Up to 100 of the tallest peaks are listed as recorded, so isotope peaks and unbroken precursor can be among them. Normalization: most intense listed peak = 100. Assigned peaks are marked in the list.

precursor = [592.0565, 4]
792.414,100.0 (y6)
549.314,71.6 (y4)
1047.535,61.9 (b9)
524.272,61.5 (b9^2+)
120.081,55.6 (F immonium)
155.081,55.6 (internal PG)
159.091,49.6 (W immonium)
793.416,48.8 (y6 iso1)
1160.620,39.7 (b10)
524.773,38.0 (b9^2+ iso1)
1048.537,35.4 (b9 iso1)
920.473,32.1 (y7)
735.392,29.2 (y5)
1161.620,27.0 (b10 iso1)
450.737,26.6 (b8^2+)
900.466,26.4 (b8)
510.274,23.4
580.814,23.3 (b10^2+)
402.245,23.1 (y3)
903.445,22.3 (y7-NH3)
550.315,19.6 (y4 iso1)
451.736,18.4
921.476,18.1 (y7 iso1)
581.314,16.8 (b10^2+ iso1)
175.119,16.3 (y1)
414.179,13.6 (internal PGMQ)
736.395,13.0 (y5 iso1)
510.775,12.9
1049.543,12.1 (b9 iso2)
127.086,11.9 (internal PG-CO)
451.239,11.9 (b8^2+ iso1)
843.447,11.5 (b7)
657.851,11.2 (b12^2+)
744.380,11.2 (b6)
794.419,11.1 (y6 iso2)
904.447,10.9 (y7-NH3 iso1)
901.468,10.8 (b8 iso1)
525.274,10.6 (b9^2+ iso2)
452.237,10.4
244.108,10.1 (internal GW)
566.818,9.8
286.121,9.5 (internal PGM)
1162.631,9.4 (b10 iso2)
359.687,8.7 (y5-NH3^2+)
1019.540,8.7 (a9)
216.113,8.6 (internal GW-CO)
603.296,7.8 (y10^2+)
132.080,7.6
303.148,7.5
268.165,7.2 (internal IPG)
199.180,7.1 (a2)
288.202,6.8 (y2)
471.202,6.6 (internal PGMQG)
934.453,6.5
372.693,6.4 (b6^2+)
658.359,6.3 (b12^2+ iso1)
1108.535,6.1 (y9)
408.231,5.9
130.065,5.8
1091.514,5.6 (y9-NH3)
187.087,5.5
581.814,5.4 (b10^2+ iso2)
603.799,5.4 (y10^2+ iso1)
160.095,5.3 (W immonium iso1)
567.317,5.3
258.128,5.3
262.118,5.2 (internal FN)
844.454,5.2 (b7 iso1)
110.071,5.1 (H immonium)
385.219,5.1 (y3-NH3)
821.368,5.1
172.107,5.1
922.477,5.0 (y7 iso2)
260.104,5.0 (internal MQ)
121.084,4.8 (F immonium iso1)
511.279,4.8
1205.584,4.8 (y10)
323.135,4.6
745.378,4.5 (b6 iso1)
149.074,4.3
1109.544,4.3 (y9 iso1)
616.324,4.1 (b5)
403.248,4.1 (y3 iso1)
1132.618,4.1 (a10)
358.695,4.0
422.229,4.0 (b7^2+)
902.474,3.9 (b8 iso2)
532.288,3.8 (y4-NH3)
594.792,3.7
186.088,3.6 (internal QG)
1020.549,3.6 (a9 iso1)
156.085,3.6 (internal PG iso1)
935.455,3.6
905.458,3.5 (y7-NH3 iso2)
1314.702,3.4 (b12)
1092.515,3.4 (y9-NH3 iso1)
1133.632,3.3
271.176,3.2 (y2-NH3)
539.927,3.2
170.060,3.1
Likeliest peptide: LIHHDQVGFIPGMQGWFNIR
Match confidence: confident, 99%
Modified residues: none | Calculated mass: 2364.1950 Da | Error: +0.8 ppm | Matched intensity: 88% | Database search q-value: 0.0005 | Protein's organism: Homo sapiens | Neutral mass: 2364.197 Da | Residues the ladder does not order: L1-D5

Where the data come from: This sample is of Homo sapiens origin. Recorded for this sample: material: purified full-length ORF2p protein; treatment: BS3 cross-linker. The protease used was trypsin. Instrument = Orbitrap Exploris 480; fragmentation = HCD.